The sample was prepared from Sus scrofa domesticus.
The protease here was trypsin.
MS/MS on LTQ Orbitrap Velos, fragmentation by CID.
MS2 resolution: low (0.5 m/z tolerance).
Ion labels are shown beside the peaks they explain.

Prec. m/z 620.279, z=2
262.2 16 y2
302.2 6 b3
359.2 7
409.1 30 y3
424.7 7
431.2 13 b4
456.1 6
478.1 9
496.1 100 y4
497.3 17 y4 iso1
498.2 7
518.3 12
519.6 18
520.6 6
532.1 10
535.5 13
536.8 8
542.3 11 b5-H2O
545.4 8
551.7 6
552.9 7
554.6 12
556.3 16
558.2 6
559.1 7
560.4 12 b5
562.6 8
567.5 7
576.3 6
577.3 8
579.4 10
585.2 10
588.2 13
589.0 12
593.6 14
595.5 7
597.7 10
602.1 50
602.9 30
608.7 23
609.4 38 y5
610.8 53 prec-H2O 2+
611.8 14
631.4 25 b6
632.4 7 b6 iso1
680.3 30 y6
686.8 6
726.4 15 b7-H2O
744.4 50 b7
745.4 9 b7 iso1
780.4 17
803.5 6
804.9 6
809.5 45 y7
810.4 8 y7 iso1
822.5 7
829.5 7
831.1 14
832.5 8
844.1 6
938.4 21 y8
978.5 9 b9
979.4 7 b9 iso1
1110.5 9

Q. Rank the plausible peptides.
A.
#1 SDVEEAISM(ox)SR | confident

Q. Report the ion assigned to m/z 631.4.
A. The peak at m/z 631.4 is assigned to b6, which represents the first 6 residues (SDVEEA), charge 1+.

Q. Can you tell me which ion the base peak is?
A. Ion: y4. m/z: 496.1. Corresponds to the last 4 residues (SMSR), charge 1+.

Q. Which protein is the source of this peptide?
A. Angiotensin-converting enzyme (A0A8D1UYE4), residues 698 to 708 (shared; other genes: 6).

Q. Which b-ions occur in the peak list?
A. b3, b4, b5, b6, b7 and b9.